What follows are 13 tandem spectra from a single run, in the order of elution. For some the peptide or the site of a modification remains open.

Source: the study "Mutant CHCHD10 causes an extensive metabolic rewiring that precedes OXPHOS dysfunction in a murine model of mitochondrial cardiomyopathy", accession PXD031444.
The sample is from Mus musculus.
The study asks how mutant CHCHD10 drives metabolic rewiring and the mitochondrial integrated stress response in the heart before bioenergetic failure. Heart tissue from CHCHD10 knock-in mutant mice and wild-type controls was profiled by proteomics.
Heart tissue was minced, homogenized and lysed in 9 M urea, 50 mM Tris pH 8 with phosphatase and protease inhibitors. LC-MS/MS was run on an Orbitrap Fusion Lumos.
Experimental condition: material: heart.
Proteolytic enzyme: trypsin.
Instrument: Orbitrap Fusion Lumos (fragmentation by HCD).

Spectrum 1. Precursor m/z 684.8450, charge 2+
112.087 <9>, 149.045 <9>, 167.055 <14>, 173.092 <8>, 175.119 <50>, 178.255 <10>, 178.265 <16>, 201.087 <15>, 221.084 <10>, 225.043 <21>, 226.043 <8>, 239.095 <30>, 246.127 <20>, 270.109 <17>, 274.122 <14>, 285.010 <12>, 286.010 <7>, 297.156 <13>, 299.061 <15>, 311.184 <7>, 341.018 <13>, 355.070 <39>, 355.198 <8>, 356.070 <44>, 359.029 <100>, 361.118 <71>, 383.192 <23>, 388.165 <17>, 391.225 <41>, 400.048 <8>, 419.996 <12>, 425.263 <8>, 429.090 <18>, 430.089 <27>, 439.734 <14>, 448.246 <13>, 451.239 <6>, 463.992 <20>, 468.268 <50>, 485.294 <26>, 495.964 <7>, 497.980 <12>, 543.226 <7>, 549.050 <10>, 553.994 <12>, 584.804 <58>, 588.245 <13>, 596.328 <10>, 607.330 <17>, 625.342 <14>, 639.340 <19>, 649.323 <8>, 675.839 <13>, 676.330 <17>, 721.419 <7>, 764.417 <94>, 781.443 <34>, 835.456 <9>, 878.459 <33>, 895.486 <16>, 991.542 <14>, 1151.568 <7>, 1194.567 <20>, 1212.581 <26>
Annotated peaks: 175.119 (y1), 485.294 (y4), 781.443 (y7), 391.225 (y7++), 895.486 (y8), 448.246 (y8++), 584.804 (y10++), 649.323 (y11++), 201.087 (b2), 361.118 (b3), 588.245 (b5), 1194.567 (b11), 468.268 (y4-NH3), 596.328 (y5-NH3), 764.417 (y7-NH3), 878.459 (y8-NH3), 439.734 (y8-NH3++), 991.542 (y9-NH3), 1151.568 (y10-NH3), 173.092 (a2), 675.839 (prec-H2O++), 676.330 (prec-NH3++), 246.127 (internal C(+57.02)L-CO), 274.122 (internal C(+57.02)L), 297.156 (internal PAQ), 311.184 (internal PGR), 388.165 (internal C(+57.02)LN), 607.330 (internal PAQPGR), 112.087 (imm R-NH3)
ID: AEC(+57.02)LNPAQPGRR (99%)
Explained intensity: 54% | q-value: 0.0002 | Observed mass: 1367.675 Da

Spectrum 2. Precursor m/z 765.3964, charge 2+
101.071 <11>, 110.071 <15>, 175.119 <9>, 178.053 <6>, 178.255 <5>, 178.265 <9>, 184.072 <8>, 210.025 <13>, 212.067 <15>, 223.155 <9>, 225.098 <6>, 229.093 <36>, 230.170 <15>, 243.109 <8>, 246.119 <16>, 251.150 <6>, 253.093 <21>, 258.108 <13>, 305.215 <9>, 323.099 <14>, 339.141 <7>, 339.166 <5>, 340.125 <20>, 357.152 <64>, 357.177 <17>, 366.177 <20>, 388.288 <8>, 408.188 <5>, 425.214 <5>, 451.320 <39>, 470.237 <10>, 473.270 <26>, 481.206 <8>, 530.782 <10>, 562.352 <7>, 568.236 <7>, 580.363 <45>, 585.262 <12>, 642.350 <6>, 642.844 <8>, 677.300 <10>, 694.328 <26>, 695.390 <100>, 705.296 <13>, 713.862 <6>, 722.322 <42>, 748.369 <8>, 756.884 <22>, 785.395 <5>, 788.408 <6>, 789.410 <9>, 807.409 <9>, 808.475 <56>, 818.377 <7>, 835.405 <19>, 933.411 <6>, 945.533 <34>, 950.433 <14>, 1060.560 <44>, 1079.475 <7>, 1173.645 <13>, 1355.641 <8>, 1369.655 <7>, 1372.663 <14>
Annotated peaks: 451.320 (y1), 580.363 (y2), 695.390 (y3), 808.475 (y4), 945.533 (y5), 473.270 (y5++), 1060.560 (y6), 530.782 (y6++), 1173.645 (y7), 229.093 (b2), 357.152 (b3), 470.237 (b4), 585.262 (b5), 722.322 (b6), 835.405 (b7), 950.433 (b8), 1079.475 (b9), 562.352 (y2-H2O), 642.350 (y8-H2O++), 642.844 (y8-NH3++), 212.067 (b2-NH3), 339.141 (b3-H2O), 340.125 (b3-NH3), 568.236 (b5-NH3), 705.296 (b6-NH3), 818.377 (b7-NH3), 933.411 (b8-NH3), 694.328 (a6), 807.409 (a7), 756.884 (prec-NH3++), 223.155 (internal HI-CO), 225.098 (internal DH-CO), 243.109 (internal NQ), 251.150 (internal HI), 253.093 (internal DH), 357.177 (internal QID), 366.177 (internal IDH), 481.206 (internal DHID), 101.071 (imm Q), 110.071 (imm H), 305.215 (intact tag)
ID: NNQIDHIDEK(+304.21) (99%)
Explained intensity: 81% | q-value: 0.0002 | Observed mass: 1528.778 Da

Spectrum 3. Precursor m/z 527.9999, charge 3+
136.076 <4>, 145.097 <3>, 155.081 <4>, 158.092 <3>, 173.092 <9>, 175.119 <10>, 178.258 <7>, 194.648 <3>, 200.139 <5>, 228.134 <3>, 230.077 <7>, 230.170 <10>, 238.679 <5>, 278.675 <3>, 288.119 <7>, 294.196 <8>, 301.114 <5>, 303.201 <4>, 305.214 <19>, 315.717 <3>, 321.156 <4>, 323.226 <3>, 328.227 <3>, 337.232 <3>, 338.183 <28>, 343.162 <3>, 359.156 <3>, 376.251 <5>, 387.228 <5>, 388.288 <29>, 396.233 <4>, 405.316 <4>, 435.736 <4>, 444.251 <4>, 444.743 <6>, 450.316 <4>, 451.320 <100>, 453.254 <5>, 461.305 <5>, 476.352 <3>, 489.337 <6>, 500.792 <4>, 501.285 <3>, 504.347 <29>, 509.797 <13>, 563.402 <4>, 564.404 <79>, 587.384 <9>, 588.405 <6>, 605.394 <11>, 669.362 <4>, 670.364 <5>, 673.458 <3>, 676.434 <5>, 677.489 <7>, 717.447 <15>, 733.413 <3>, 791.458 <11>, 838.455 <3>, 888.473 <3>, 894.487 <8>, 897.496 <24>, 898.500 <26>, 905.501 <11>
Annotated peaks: 451.320 (y1), 564.404 (y2), 677.489 (y3), 504.347 (b2), 605.394 (b3), 303.201 (b3++), 676.434 (b4), 791.458 (b5), 396.233 (b5++), 905.501 (b6), 453.254 (b6++), 509.797 (b7++), 587.384 (b3-H2O), 294.196 (b3-H2O++), 387.228 (b5-H2O++), 888.473 (b6-NH3), 444.251 (b6-H2O++), 444.743 (b6-NH3++), 500.792 (b7-H2O++), 501.285 (b7-NH3++), 405.316 (a1), 476.352 (a2), 145.097 (internal AT-CO), 155.081 (internal AT-H2O), 173.092 (internal AT), 200.139 (internal NL-CO), 228.134 (internal NL), 230.077 (internal DN), 288.119 (internal TAD), 301.114 (internal ADN), 343.162 (internal DNL), 359.156 (internal ATAD), 305.214 (intact tag)
ID: K(+304.21)ATADNLIK(+304.21) (85%) / (+304.21)-KATADNLIK(+304.21) (5%)
Explained intensity: 62% | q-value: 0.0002 | Observed mass: 1580.978 Da

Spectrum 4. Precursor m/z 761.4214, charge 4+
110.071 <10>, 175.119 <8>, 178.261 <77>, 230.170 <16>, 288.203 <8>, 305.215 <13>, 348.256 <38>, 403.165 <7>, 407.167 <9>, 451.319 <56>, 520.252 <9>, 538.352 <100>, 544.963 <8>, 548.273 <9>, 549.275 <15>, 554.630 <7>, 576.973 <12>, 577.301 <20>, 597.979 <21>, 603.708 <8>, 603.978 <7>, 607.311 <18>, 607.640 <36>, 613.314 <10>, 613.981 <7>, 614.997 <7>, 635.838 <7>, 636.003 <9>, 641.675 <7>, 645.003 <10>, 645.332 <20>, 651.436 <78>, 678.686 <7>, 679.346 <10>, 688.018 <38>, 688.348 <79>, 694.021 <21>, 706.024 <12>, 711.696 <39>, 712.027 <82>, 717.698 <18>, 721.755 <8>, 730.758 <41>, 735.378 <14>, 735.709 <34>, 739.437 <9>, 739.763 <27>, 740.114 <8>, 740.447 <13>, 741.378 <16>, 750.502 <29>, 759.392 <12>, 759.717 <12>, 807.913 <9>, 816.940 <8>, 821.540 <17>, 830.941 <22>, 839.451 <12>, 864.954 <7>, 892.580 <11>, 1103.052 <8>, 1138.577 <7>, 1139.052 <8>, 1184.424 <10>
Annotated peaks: 451.319 (y1), 538.352 (y2), 651.436 (y3), 750.502 (y4), 821.540 (y5), 892.580 (y6), 839.451 (b16++), 613.314 (b17+++), 694.021 (b19+++), 717.698 (b20+++), 741.378 (b21+++), 407.167 (b4-NH3), 520.252 (b5-NH3), 635.838 (b12-NH3++), 830.941 (b16-NH3++), 1103.052 (b21-NH3++), 1138.577 (b22-NH3++), 403.165 (internal C(+57.02)LE), 110.071 (imm H), 305.215 (intact tag)
ID: QGTHITVVAHSRPVGHC(+57.02)LEAAAVLSK(+304.21) (90%)
Explained intensity: 35% | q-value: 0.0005 | Observed mass: 3041.656 Da

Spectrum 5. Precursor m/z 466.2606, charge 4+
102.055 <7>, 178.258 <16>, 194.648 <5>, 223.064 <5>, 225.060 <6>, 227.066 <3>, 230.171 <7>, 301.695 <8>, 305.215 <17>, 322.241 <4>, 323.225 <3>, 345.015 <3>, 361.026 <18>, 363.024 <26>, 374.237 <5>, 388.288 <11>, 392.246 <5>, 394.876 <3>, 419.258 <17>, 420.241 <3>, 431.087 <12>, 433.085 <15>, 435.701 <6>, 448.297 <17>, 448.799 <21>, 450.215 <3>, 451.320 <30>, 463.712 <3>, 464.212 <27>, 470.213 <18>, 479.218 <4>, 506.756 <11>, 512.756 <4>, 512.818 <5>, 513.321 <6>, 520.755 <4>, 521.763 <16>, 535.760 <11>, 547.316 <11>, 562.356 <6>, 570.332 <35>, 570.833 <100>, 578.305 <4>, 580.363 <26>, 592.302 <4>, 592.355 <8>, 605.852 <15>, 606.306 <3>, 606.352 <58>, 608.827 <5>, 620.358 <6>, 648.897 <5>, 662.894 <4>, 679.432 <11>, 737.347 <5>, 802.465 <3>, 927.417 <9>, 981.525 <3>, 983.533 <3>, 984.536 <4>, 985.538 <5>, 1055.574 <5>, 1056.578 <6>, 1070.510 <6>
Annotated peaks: 451.320 (y1), 580.363 (y2), 679.432 (y3), 608.827 (y8++), 419.258 (b1), 547.316 (b3), 1070.510 (b8), 562.356 (y2-H2O), 102.055 (imm E), 305.215 (intact tag)
ID: (+304.21)-NAGVEGSLIVEK(+304.21) with a calcium ion in place of two protons (+37.947 Da); the site is not settled (90%)
Observed mass: 1861.013 Da

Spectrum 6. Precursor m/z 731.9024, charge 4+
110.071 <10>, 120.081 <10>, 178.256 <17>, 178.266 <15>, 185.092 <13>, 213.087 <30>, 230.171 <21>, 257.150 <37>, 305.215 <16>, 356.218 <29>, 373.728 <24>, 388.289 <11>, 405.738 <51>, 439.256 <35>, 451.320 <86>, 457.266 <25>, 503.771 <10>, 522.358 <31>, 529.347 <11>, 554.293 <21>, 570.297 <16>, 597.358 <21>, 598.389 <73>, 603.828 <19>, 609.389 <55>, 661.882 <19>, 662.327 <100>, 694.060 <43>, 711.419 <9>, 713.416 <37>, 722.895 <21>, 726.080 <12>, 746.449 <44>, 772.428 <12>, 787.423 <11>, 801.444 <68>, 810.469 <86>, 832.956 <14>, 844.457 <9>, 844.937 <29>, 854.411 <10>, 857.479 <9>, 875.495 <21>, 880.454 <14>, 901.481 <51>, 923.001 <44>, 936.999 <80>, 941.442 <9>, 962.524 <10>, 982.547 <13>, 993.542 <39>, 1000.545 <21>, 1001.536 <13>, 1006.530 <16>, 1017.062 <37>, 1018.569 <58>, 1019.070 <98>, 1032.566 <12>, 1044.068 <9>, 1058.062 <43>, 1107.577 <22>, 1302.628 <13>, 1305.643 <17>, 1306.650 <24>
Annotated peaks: 451.320 (y1), 598.389 (y2), 713.416 (y3), 810.469 (y4), 405.738 (y4++), 1032.566 (b7), 844.457 (b13++), 901.481 (b14++), 936.999 (b15++), 993.542 (b16++), 1058.062 (b17++), 120.081 (imm F), 305.215 (intact tag)
ID: IADENGK(+304.21)PRPAFSNALEPDFK(+304.21) (90%)
Explained intensity: 31% | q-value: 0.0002 | Observed mass: 2923.580 Da

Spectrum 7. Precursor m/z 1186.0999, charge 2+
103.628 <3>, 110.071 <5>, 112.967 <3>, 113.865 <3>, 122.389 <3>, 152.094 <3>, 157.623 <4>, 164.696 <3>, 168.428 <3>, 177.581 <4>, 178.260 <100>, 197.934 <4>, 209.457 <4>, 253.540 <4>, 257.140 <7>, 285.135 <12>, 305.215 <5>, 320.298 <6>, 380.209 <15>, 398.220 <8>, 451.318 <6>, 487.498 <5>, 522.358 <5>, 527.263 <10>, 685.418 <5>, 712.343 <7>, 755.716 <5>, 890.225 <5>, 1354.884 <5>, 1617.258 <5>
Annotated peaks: 451.318 (y1), 522.358 (y2), 685.418 (y3), 285.135 (b2), 398.220 (b3), 527.263 (b4), 712.343 (b6), 380.209 (b3-H2O), 257.140 (a2), 110.071 (imm H), 305.215 (intact tag)
ID: HFIEQGINVC(+57.02)LC(+57.02)QSYAK(+304.21) (90%)
Explained intensity: 33% | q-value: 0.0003 | Observed mass: 2370.185 Da

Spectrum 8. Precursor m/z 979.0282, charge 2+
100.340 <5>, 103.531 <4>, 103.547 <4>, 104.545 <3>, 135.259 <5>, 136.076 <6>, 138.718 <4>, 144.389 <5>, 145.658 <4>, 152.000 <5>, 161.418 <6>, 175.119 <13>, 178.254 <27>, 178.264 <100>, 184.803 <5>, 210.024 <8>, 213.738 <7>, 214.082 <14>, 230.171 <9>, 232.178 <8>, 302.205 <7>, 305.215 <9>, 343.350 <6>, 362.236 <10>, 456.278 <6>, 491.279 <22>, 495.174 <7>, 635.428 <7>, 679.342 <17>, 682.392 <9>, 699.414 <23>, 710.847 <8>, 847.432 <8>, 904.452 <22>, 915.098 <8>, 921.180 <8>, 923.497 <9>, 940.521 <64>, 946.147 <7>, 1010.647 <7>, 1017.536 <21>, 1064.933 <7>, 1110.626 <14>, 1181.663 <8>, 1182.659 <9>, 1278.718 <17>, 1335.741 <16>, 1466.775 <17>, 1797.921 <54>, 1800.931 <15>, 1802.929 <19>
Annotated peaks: 175.119 (y1), 699.414 (y7), 940.521 (y10), 1110.626 (y12), 1181.663 (y13), 1278.718 (y14), 1335.741 (y15), 1466.775 (y16), 362.236 (b1), 491.279 (b2), 679.342 (b4), 847.432 (b6), 904.452 (b7), 1017.536 (b8), 682.392 (y7-NH3), 923.497 (y10-NH3), 305.215 (intact tag), 1182.659 (y13 iso1)
ID: (+304.21)-GEMGPAGIP(+15.99)GAP(+15.99)GLIGAR (70%)
Observed mass: 1956.042 Da

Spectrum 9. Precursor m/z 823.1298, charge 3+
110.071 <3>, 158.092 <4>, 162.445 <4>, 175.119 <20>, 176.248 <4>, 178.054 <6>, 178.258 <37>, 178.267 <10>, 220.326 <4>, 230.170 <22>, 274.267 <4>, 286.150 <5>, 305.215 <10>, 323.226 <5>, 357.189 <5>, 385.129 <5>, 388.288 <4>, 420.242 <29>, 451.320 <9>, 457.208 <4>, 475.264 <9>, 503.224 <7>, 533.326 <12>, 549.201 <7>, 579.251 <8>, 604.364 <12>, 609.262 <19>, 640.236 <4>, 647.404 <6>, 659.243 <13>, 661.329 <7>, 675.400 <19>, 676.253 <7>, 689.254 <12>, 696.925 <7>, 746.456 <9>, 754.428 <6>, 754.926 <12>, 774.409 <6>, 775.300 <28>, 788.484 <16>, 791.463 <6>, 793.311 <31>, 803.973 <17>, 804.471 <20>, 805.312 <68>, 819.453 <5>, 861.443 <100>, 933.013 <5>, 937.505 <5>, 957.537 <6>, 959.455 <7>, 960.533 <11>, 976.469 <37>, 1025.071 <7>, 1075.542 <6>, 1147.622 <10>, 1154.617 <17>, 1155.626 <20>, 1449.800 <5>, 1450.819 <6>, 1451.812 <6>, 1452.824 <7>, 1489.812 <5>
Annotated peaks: 175.119 (y1), 475.264 (y4), 661.329 (y6), 774.409 (y7), 861.443 (y8), 976.469 (y9), 1075.542 (y10), 754.428 (y11++), 420.242 (b1), 533.326 (b2), 604.364 (b3), 675.400 (b4), 788.484 (b5), 960.533 (b7), 696.925 (b8++), 746.456 (b9++), 803.973 (b10++), 158.092 (y1-NH3), 286.150 (y2-NH3), 357.189 (y3-NH3), 647.404 (a4), 305.215 (intact tag), 804.471 (b10++ iso1)
ID: (+304.21)-DLAALGDK(+304.21)VN(+0.98)SLGETAQR (99%)
Explained intensity: 45% | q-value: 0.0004 | Observed mass: 2466.368 Da

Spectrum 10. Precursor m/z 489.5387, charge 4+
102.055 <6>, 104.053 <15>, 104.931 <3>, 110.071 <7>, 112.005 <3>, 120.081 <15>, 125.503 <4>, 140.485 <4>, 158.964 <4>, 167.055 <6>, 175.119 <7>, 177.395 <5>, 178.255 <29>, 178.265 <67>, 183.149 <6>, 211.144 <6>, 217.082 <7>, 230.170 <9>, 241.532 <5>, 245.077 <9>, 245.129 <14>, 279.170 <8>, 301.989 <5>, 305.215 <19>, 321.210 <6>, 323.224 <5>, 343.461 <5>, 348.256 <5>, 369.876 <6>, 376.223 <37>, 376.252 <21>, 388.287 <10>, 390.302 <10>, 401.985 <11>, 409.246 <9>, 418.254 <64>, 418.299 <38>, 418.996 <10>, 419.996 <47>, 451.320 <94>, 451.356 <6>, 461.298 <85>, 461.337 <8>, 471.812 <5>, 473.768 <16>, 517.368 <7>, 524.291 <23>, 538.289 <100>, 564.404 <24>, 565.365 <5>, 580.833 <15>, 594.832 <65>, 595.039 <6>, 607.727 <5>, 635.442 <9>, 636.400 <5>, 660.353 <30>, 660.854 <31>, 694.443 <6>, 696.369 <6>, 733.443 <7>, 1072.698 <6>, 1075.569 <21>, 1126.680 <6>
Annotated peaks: 451.320 (y1), 564.404 (y2), 635.442 (y3), 409.246 (b4++), 473.768 (b5++), 1075.569 (b6), 538.289 (b6++), 594.832 (b7++), 660.353 (b8++), 102.055 (imm E), 104.053 (imm M), 305.215 (intact tag), 660.854 (b8++ iso1)
ID: (+304.21)-RQVEEEIMALK(+304.21) at M+1 (99%)
Explained intensity: 39% | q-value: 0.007 | Observed mass: 1954.126 Da (M+1 peak)

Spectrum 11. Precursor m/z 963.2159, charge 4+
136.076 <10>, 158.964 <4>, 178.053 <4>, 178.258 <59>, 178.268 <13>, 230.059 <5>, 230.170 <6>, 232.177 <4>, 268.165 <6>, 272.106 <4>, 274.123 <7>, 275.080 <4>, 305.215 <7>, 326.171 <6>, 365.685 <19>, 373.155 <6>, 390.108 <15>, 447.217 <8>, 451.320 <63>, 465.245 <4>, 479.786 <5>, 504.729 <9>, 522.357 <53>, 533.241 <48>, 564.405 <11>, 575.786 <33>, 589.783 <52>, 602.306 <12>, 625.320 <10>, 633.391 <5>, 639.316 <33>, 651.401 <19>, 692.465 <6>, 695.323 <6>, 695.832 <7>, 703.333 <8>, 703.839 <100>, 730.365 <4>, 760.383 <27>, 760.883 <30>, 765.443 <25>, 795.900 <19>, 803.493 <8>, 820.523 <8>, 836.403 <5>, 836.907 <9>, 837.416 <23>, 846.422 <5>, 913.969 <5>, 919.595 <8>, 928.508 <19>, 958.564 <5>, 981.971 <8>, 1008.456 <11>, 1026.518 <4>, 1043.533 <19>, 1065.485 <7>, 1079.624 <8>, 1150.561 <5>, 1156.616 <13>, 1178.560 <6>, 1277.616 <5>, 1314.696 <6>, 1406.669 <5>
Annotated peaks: none
ID: not identified
Observed mass: 3848.834 Da

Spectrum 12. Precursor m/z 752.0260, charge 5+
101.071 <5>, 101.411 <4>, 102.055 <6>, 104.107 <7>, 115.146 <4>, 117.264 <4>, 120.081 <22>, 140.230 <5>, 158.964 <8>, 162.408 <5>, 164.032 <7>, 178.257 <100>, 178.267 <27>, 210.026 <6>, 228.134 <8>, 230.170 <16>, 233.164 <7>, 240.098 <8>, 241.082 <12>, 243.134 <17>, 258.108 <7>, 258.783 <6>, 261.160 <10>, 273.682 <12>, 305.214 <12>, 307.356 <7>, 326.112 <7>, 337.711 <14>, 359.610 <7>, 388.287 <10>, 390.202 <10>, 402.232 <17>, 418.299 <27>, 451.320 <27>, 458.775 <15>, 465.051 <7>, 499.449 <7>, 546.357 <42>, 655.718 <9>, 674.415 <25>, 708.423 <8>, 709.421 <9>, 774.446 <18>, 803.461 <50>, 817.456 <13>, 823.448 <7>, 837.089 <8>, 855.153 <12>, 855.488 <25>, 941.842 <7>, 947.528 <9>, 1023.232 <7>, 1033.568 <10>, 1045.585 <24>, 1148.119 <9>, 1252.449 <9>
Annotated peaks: 451.320 (y1), 546.357 (b2), 674.415 (b3), 803.461 (b4), 1045.585 (b6), 228.134 (internal GLG), 101.071 (imm Q), 102.055 (imm E), 305.214 (intact tag)
ID: (+304.21)-QLQEELEGLGLSSLPGLQSLGDISDIPLPK(+304.21) at M+1 (55%)
Observed mass: 3755.094 Da (M+1 peak)

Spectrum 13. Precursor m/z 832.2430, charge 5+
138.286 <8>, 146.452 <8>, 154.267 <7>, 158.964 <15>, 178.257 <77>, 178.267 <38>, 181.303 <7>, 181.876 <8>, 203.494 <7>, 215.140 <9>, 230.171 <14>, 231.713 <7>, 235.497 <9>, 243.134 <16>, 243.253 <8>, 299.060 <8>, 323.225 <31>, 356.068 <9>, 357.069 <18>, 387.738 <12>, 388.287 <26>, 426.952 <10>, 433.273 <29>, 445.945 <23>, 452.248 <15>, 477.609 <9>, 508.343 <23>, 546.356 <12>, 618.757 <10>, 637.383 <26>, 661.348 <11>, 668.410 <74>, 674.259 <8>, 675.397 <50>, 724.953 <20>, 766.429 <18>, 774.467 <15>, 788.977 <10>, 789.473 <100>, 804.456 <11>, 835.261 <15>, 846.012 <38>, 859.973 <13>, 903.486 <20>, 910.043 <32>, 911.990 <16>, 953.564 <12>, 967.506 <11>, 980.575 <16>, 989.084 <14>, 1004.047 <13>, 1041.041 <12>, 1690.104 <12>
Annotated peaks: 774.467 (y3), 387.738 (y3++), 903.486 (y4), 452.248 (y4++), 433.273 (b1), 546.356 (b2), 911.990 (b14++), 1041.041 (y11-H2O++)
ID: (+304.21)-QLPNHRVLVM(+15.99)EGAGHPC(+57.02)YLDK(+304.21)PDEWHK(+304.21) at M+2 (35%) / (+304.21)-QLPNH(+15.99)RVLVMEGAGHPC(+57.02)YLDK(+304.21)PDEWHK(+304.21) at M+2 (10%) / (+304.21)-QLP(+15.99)NHRVLVMEGAGHPC(+57.02)YLDK(+304.21)PDEWHK(+304.21) at M+2 (5%)
Observed mass: 4156.179 Da (M+2 peak)